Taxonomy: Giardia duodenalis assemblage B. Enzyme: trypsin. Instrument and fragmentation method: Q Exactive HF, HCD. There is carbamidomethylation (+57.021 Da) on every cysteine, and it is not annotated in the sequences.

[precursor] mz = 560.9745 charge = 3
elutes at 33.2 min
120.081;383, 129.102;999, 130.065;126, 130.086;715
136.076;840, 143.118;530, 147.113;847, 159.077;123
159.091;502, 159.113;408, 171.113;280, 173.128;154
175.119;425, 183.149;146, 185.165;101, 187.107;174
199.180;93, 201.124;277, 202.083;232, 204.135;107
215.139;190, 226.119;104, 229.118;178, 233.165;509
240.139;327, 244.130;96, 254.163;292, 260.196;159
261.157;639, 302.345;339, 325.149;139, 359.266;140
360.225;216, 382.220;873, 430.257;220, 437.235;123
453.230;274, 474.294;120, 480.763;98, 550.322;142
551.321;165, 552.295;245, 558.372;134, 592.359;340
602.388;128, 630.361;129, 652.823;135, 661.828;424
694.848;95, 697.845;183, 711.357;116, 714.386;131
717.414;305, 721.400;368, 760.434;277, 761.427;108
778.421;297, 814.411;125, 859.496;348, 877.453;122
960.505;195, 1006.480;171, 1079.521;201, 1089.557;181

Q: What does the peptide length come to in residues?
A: Its length is 14 residues.

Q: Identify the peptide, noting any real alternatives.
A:
1) RPQPLEGWDKDVLK, 0.99

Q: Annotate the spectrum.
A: 129.102 -> y1-H2O, 130.086 -> y1-NH3, 147.113 -> y1, 159.091 -> imm. W, 240.139 -> b4++, 254.163 -> b2, 260.196 -> y2, 359.266 -> y3, 382.220 -> b3, 474.294 -> y4, 480.763 -> y8++, 592.359 -> b5, 602.388 -> y5, 652.823 -> b11-H2O++, 661.828 -> b11++, 711.357 -> b12++, 714.386 -> y12++, 717.414 -> y6, 721.400 -> b6, 778.421 -> b7, 960.505 -> y8, 1079.521 -> b9, 1089.557 -> y9

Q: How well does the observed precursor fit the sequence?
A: The m/z calculates to 560.9738, so the error is +1.3 ppm.

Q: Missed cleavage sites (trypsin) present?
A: Yes, 1; the enzyme did not cut after K10.